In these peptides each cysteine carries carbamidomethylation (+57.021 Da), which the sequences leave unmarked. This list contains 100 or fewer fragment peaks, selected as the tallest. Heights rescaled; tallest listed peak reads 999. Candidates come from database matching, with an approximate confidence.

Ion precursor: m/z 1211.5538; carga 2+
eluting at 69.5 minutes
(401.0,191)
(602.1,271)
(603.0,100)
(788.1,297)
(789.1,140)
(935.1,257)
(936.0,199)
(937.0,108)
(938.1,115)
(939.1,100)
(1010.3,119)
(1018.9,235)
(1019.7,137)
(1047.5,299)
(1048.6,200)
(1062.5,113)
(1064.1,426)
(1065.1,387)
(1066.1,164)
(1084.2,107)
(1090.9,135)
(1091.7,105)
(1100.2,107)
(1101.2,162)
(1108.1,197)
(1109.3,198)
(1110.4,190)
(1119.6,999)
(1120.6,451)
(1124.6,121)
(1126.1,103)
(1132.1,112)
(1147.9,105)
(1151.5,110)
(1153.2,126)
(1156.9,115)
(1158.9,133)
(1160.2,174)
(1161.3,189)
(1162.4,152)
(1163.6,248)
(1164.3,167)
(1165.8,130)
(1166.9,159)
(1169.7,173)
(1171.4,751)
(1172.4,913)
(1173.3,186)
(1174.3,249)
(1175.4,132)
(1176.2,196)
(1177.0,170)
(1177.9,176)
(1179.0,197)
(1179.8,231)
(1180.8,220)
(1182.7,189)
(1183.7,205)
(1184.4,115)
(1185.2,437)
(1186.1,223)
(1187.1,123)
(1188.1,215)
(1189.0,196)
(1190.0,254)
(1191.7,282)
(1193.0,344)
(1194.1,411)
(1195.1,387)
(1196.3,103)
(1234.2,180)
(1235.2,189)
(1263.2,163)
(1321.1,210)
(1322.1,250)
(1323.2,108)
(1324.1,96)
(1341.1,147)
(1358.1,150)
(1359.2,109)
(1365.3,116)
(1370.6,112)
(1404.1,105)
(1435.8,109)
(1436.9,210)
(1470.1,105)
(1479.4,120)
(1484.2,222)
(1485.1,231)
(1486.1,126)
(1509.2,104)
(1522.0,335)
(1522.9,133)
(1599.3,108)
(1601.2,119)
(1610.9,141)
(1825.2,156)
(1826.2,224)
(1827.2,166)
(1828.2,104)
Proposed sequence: AIGSGPNPEDYSGIEFWSNPER
Estimated probability: 99%
Modifications: none
Molecular formula: C107H152N28O37
Error: +2.4 ppm
Peaks accounted for:
401.0: y3
602.1: y5
788.1: y6
935.1: y7
1064.1: y8
1234.2: y10
1018.9: y17++
1047.5: y18++
1090.9: y19++
1119.6: y20++
938.1: b10
1101.2: b11
1084.2: b11-NH3
603.0: y5 isotope
789.1: y6 isotope

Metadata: Untargeted LC-MS runs of samples labelled Opuntia (prickly pear cactus), in two groups coded E and EndoR that were acquired on different occasions. The proteins had been digested by trypsin. Which fragmentation method? CID. Fragment masses are of low resolution, good to about 0.5 m/z.